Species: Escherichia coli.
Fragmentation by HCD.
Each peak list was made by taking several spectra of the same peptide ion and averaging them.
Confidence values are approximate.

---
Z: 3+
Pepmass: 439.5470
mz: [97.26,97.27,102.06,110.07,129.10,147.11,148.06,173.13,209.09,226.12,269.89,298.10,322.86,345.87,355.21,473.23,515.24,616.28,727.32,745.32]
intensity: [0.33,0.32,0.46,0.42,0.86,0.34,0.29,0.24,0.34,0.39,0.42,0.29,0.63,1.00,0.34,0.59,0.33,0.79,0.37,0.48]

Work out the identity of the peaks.
147.11: y1 | 355.21: y3 | 515.24: y4 | 616.28: y5 | 745.32: y6 | 473.23: b4 | 129.10: y1-18 | 727.32: y6-18 | 226.12: b2-17 | 298.10: C[+57.0215]H internal | 102.06: immonium E | 110.07: immonium H

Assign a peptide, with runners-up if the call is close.
#1 NKETVETC[+57.0215]HAK	very high